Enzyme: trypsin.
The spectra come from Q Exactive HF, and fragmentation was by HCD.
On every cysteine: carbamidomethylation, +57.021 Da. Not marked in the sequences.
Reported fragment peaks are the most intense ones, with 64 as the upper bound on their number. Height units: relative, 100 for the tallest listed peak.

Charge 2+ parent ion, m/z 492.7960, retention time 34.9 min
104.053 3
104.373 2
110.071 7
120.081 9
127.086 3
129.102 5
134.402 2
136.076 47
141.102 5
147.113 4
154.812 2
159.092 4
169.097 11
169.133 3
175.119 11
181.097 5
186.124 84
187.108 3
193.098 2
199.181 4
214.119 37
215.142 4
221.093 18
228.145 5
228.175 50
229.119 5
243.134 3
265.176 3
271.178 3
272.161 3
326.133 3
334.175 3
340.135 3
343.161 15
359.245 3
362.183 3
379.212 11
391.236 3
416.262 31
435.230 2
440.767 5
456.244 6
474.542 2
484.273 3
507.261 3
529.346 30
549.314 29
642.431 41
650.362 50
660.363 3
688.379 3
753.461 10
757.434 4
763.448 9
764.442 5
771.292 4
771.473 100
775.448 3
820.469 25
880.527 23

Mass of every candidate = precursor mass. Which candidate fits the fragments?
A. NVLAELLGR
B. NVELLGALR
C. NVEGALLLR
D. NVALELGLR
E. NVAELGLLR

B (NVELLGALR). Count of matched b and y ions: 4 for A, 10 for B, 5 for C, 3 for D and 3 for E.

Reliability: firm
Peak annotations:
175.119	y1
359.245	y3
416.262	y4
529.346	y5
265.176	y5 2+
642.431	y6
771.473	y7
214.119	b2
343.161	b3
456.244	b4
271.178	y2-NH3
753.461	y7-H2O
326.133	b3-NH3
186.124	a2
229.119	internal-VE
243.134	internal-EL
Likely co-fragmented peptide: YGITGIGFR (2+, m/z 492.27): b2 221.093, b3 334.175, y3 379.212, y5 549.314, y6 650.362, y7 763.448, y8 820.469